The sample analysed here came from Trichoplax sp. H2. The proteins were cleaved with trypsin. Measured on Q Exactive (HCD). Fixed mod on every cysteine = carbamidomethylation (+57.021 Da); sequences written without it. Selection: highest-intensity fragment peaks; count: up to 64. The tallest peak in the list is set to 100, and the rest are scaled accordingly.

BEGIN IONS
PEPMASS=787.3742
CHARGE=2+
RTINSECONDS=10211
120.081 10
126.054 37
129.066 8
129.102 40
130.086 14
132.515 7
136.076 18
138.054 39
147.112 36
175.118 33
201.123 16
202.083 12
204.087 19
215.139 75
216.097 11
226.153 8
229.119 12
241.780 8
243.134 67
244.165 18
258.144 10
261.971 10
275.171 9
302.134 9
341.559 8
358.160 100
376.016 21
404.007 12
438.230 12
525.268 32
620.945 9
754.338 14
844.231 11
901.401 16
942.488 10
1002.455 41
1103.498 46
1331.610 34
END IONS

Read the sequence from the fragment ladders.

A neutral mass of 1572.734 Da follows from the precursor at m/z 787.3742 with charge 2+.

y series (read from the C-terminus; start 19.018, water plus a proton):
y1 147.112: +128.094 = K
y2 275.171: +128.059 = Q
y3 438.230: +163.059 = Y
y4 525.268: +87.038 = S
y6 754.338: +229.070 = a gap, perhaps D + N
y7 901.401: +147.063 = F
y8 1002.455: +101.054 = T
y9 1103.498: +101.043 = T
y11 1331.610: +228.112 = a gap, perhaps D + L/I, or E + V, or M + P
Going from the last y ion to the whole peptide (MH+): 242.13 = a gap, perhaps E + L/I, or K + N

Here is the b series, read from the N-terminus and starting from a proton (1.007):
b2 243.134: +242.127 = a gap, perhaps E + L/I, or K + N
b3 358.160: +115.026 = D

Between the cleavages of b 358.160 and y 1103.498, by the precursor mass: 113.09 = L/I

That gives [242.127 Da]DLTTF[229.070 Da]SYQK; these steps do not settle the rest. Read L as L or I.

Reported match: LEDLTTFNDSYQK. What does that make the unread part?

LE weighs 242.127, for the gap of 242.127.
ND weighs 229.070, for the gap of 229.070.
Calculated mass 1572.731 Da; observed 1572.734 Da.

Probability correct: 99%
Fragment annotation: imm(F) = 120.081, y1-H2O = 129.102, y1-NH3 = 130.086, imm(Y) = 136.076, y1 = 147.112, int. DL-CO = 201.123, a2 = 215.139, int. DL = 229.119, b2 = 243.134, y2-NH3 = 258.144, y2 = 275.171, b3 = 358.160, y3 = 438.230, y4 = 525.268, y6 = 754.338, y7 = 901.401, y8 = 1002.455, y9 = 1103.498, y11 = 1331.610